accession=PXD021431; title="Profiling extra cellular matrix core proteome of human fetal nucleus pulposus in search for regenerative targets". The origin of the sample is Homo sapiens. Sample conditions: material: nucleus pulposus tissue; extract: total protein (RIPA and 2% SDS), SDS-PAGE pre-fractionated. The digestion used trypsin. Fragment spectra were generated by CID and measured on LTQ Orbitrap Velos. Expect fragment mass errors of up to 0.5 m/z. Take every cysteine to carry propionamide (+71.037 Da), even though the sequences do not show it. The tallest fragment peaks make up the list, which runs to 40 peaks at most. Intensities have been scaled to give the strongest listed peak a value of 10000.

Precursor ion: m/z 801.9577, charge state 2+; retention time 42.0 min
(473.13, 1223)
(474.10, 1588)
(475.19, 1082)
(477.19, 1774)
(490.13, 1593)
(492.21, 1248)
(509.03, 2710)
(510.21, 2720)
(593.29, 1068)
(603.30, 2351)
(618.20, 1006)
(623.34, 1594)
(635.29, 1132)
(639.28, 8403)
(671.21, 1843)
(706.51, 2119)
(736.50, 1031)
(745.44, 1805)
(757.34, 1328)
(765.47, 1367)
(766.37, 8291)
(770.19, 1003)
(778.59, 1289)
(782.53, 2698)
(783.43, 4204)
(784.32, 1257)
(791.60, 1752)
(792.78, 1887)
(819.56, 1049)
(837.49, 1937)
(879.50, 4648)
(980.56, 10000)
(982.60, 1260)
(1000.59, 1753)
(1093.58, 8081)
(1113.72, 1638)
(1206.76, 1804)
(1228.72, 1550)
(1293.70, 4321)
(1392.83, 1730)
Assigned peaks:
490.13 y4
603.30 y5
766.37 y6
879.50 y7
980.56 y8
1093.58 y9
1206.76 y10
1293.70 y11
1392.83 y12
745.44 y13 2+
510.21 b5
623.34 b6
837.49 b8
1000.59 b9
1113.72 b10
1228.72 b11
473.13 y4-NH3
706.51 b7-H2O
819.56 b8-H2O
982.60 b9-H2O
792.78 p-H2O 2+
Likeliest peptide: LPVSLLTLYLDNNK
Conf.: very strong
Elemental formula: C74H123N17O22
Monoisotopic mass: 1601.9029 Da
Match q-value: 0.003
From protein: Lumican (LUM, P51884)
Location: 203-216
Cleavage: one end was not made by the enzyme